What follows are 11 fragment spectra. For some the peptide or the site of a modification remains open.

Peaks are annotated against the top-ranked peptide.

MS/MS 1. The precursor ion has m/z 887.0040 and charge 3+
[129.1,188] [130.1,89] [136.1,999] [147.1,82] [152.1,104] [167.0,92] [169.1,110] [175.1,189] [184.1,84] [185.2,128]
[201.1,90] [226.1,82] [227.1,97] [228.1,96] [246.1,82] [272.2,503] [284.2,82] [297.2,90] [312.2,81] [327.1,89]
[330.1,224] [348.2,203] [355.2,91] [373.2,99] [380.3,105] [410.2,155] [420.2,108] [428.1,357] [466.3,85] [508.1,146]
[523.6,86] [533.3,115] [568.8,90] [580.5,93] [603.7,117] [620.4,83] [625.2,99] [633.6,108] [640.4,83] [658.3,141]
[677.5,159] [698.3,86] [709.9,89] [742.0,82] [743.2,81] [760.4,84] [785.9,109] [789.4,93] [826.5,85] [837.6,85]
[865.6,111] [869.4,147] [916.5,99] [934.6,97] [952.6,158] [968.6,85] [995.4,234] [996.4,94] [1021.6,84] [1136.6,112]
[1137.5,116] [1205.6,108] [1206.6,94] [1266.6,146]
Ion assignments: none
Top candidate: none found
Observed mass: 2657.990 Da

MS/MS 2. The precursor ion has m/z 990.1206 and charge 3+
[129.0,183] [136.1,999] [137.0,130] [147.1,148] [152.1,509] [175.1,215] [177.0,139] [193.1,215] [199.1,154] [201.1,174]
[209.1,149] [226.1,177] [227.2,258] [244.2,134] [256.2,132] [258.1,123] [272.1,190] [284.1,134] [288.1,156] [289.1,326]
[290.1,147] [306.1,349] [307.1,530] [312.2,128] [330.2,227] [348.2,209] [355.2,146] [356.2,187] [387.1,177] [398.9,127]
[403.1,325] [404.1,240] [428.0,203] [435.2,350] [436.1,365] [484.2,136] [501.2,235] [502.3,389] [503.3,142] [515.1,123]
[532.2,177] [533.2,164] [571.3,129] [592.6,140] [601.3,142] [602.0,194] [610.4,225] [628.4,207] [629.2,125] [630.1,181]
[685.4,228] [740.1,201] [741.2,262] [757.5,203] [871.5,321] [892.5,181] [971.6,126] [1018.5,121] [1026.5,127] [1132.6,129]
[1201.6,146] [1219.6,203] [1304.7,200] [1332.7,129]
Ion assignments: y1 (147.1), b2 (256.2), b7^2 (436.1), y4 (502.3), y4 M+1 (503.3), y5-H3PO4 (571.3), b10^2 or b5-H2O (610.4), b5 (628.4), y6-H3PO4 (685.4), b6 (757.5), b7 (871.5), b8 (1018.5), y9-H3PO4 (1026.5), b9 (1132.6), b10-H2O (1201.6), b10 (1219.6), a11 (1304.7), b11 (1332.7)
Top candidate: VRQEDENFNSLLQNGVNLNNS[Phospho]PEEK at M+1 (confidence 95%)
Elemental formula: C120H192N37O49P
Calculated mass: 2966.3407 Da
Protein match: Erbin (Erbin, Q80TH2)
Observed mass: 2967.340 Da (M+1 peak)

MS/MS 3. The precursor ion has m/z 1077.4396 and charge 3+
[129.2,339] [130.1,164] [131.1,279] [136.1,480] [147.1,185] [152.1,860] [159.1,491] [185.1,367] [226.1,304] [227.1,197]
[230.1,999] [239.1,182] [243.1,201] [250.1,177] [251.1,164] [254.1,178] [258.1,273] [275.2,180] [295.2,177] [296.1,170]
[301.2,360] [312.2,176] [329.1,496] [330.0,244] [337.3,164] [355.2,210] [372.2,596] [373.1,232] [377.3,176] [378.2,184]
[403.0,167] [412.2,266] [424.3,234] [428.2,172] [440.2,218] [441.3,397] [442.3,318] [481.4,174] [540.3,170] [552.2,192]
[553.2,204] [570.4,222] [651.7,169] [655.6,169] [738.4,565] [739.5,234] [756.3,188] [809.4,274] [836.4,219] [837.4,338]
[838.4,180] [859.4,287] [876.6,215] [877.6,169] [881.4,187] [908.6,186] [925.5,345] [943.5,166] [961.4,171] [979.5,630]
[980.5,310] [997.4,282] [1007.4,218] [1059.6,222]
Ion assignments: none
Top candidate: no peptide assigned
Observed mass: 3229.297 Da

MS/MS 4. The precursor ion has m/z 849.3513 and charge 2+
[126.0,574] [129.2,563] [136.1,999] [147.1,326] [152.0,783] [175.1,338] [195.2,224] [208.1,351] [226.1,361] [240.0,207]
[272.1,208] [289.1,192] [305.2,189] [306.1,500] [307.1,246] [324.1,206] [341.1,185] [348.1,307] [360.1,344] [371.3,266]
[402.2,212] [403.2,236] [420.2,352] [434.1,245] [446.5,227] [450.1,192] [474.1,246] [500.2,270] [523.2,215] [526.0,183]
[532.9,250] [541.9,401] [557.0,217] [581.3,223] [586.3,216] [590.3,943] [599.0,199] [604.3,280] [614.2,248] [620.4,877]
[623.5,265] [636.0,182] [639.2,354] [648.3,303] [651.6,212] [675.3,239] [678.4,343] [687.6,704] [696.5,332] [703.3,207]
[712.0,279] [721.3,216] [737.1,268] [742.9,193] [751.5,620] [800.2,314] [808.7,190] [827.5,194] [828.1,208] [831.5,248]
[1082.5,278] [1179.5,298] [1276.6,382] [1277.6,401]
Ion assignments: y1 (175.1), b2-H2O (208.1), b2 (226.1), b3-H2O (305.2), b3-NH3 (306.1), b4-H2O or y4-H3PO4 (402.2), b4-NH3 (403.2), b4 (420.2), y4 or b5-NH3 (500.2), y6-H3PO4 (604.3), b7 (675.3), precursor-H3PO4^2 (800.2), y8-H3PO4 (828.1), y13-H3PO4 (1277.6)
Top candidate: KPPPPASPGS[Phospho]SDS[Phospho]SAR (confidence 25%); or KPPPPASPGS[Phospho]S[Phospho]DSSAR (confidence 25%); or KPPPPASPGS[Phospho]SDSS[Phospho]AR (confidence 15%); or KPPPPASPGSS[Phospho]DS[Phospho]SAR (confidence 5%)
The peaks do not settle the modification site.
Observed mass: 1696.688 Da

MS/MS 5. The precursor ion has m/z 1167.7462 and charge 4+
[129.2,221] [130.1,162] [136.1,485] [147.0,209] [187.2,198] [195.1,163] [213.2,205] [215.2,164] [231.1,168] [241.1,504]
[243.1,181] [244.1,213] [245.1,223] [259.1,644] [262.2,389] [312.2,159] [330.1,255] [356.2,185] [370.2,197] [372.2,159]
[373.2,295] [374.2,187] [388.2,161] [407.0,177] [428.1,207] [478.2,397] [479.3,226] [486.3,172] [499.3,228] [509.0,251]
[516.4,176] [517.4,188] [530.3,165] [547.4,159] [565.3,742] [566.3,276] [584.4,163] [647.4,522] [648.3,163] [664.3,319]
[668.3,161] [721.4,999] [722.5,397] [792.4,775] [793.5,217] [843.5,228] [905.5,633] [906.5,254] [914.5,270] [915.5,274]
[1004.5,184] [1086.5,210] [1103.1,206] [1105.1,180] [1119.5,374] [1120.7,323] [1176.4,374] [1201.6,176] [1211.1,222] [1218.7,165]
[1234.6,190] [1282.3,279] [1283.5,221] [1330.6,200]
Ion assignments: y1-H2O (129.2), y1 (147.0), y2 (262.2), y4 (478.2), b4-NH3 or b9-H2O^2 (499.3), b4 (516.4), y5 (565.3), y5 M+1 (566.3), b5 (647.4), b5 M+1 (648.3), y6 (664.3), y7 (721.4), y7 M+1 (722.5), y8 (792.4), y8 M+1 (793.5), b7 (843.5), y9 (905.5), y9 M+1 (906.5), b8 (914.5), y10 (1004.5), b10 (1086.5), b20-H3PO4^2 (1105.1), y11 (1119.5), b11 (1201.6), b21^2 (1218.7)
Top candidate: HQLHMPVATADES[Phospho]PTS[Phospho]EGEEEELLLEEEEEDVLAGVSSEDK (confidence 50%); or HQLHMPVATADES[Phospho]PT[Phospho]SEGEEEELLLEEEEEDVLAGVSSEDK (confidence 30%); or HQLHMPVATADESPT[Phospho]S[Phospho]EGEEEELLLEEEEEDVLAGVSSEDK (confidence 5%)
The peaks do not settle the modification site.
Protein match: MPN domain-containing protein (Mpnd, Q3TV65)
Observed mass: 4666.956 Da

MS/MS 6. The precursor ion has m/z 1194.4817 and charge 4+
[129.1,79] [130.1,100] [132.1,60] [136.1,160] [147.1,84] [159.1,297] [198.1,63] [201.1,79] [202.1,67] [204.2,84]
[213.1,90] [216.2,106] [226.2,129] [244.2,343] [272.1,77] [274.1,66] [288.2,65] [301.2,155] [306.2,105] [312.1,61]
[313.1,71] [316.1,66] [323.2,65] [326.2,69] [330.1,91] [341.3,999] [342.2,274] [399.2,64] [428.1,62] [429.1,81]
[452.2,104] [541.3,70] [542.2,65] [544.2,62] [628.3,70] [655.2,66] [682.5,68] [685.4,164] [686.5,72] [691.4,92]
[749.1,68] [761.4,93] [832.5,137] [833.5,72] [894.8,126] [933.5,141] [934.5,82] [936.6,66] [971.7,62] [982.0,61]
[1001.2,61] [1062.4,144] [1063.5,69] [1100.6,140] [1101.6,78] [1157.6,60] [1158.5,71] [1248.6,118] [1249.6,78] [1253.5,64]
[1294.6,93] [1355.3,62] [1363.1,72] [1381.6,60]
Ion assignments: none
Top candidate: unknown
Observed mass: 4773.898 Da

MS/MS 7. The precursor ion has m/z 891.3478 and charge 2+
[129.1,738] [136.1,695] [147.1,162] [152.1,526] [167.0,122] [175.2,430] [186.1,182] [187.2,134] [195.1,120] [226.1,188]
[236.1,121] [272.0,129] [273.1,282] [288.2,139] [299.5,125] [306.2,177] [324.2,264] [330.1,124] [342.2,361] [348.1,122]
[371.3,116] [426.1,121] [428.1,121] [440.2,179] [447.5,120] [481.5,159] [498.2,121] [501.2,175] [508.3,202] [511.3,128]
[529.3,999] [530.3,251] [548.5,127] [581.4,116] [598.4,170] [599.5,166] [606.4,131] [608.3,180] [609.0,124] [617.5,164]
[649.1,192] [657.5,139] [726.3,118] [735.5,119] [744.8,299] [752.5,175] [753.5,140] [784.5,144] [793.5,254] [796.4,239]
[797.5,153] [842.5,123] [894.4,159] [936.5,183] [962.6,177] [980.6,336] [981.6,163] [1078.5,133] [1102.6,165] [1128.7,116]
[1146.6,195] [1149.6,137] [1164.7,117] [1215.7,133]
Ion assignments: y1 (175.2), b3 (273.1), y2 (288.2), b4-H3PO4 (342.2), b4 (440.2), y5-H2O (511.3), y5 (529.3), y5 M+1 (530.3), y6-H3PO4 (598.4), b6-H3PO4 (606.4), y8-H3PO4 (796.4), precursor-H3PO4^2 (842.5), y8 (894.4), y10-H3PO4 (980.6), y10 (1078.5)
Top candidate: SGKS[Phospho]PS[Phospho]PSPTS[Phospho]PGSLR (confidence 85%); or SGKS[Phospho]PS[Phospho]PSPTSPGS[Phospho]LR (confidence 5%)
The peaks do not settle the modification site.
Elemental formula: C64H111N20O33P3
Calculated mass: 1780.6835 Da
Protein match: Serine/threonine-protein kinase DCLK1 (Dclk1, Q9JLM8)
Observed mass: 1780.681 Da

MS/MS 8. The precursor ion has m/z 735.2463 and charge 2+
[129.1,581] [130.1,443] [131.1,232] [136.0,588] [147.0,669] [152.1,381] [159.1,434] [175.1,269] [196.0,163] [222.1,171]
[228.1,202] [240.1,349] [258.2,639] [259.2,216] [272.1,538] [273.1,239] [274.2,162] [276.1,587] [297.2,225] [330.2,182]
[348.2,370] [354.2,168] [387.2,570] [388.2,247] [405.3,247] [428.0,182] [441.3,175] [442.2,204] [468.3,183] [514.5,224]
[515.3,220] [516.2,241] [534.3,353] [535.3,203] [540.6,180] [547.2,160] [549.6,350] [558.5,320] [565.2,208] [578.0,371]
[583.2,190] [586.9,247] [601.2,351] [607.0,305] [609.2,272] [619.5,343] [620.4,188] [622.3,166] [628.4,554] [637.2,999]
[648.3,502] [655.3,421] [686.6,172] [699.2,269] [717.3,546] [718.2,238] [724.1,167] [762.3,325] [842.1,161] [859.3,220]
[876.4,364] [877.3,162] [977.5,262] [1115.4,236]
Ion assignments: y1-H2O (129.1), y1 (147.0), b2 (159.1), b3-H3PO4 (228.1), y2 (276.1), y3 (405.3), y4-H2O (516.2), y4 (534.3), y5 (648.3), b7-H3PO4 (724.1), y6 (762.3), y7-NH3 (859.3), y7 (876.4), y7 M+1 (877.3), y8 (977.5)
Top candidate: TGS[Phospho]S[Phospho]TNNNEEEK (confidence 85%); or TGS[Phospho]ST[Phospho]NNNEEEK (confidence 5%)
The peaks do not settle the modification site.
Elemental formula: C49H82N16O32P2
Calculated mass: 1468.4756 Da
Protein match: Gamma-aminobutyric acid type B receptor subunit 1 (Gabbr1, Q9WV18)
Observed mass: 1468.478 Da

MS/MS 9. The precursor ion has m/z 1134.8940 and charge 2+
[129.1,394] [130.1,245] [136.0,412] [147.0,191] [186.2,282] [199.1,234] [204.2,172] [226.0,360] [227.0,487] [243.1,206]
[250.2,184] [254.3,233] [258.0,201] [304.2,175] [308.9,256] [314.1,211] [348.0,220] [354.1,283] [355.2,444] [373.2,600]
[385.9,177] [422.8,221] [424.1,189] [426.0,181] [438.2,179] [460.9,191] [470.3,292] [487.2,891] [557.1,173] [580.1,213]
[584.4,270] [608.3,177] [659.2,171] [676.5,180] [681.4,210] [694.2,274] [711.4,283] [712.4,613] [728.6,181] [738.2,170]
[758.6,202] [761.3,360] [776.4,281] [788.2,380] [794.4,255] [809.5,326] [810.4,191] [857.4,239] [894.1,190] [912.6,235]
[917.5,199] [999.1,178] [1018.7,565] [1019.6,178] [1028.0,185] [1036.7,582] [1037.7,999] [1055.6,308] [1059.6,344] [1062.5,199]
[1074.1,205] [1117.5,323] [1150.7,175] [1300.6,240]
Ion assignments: none
Top candidate: no confident match
Observed mass: 2267.773 Da

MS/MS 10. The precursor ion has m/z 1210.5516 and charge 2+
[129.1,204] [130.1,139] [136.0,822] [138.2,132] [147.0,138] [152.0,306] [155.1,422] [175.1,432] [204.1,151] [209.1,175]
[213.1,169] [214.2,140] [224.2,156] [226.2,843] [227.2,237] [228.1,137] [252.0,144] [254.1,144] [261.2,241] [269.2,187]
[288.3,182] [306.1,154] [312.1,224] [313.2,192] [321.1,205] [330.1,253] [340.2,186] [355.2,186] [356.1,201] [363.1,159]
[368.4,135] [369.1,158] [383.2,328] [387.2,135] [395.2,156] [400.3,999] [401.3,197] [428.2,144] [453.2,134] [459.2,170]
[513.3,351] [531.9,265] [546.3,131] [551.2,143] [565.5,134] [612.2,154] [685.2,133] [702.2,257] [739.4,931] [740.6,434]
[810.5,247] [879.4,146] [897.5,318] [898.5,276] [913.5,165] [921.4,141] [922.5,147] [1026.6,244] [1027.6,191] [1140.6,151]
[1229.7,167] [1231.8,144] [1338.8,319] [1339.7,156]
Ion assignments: none
Top candidate: no reliable match
Observed mass: 2419.089 Da

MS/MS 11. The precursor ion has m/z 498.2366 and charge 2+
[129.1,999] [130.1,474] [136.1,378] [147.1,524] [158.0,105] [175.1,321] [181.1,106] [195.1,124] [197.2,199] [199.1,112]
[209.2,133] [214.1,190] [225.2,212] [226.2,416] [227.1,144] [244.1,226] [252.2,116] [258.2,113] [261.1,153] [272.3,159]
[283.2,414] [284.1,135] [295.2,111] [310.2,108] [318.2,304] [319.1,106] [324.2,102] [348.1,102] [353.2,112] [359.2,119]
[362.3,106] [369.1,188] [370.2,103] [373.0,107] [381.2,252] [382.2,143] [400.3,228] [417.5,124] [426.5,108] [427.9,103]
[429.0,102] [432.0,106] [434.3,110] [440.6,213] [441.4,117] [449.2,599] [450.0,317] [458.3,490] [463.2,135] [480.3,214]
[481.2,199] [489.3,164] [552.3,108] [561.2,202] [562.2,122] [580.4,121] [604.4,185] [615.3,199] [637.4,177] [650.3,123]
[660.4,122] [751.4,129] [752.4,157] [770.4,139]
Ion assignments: y1-H2O (129.1), y1 (147.1), b2-NH3 (197.2), y4^2 (209.2), b2 (214.1), y2-NH3 (244.1), y2 (261.1), b3-H3PO4 (283.2), y3 (318.2), a3 (353.2), b3 (381.2), precursor-H3PO4^2 (449.2), precursor-H2O^2 (489.3), b5-H2O (561.2), y6 (615.3), b7-H3PO4 (637.4), b8-H3PO4 (751.4)
Top candidate: GRS[Phospho]PTVGNK (confidence 99%)
Elemental formula: C37H67N14O16P
Calculated mass: 994.4597 Da
Protein match: Protein unc-80 homolog (Unc80, Q8BLN6)
Observed mass: 994.459 Da

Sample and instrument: The sample was obtained from Mus musculus. Source instrument: Orbitrap Fusion Lumos. Low-resolution MS/MS; allow 0.5 m/z on fragment masses.